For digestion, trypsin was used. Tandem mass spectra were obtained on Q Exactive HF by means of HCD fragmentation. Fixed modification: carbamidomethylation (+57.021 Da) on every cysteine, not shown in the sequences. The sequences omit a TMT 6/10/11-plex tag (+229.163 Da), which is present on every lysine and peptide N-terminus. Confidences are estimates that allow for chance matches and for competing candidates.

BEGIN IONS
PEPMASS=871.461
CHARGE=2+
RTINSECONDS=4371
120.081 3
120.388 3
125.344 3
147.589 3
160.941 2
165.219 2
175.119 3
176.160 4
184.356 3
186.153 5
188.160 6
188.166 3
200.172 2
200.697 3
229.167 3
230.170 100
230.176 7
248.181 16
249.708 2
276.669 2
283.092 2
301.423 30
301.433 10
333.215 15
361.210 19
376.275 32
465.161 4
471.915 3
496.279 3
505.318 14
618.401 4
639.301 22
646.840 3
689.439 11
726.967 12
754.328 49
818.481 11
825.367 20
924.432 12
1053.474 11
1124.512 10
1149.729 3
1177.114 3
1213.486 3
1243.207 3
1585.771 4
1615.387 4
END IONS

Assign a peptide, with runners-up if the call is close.
1) MYDDAVEAIEK, 0.99

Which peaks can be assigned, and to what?
230.170	whole tag
333.215	a1
361.210	b1
376.275	y1
465.161	internal YDDA
496.279	a2
505.318	y2
618.401	y3
639.301	b3
689.439	y4
754.328	b4
818.481	y5
825.367	b5
924.432	b6
1053.474	b7
1124.512	b8

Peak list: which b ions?
b1, b3, b4, b5, b6, b7 and b8.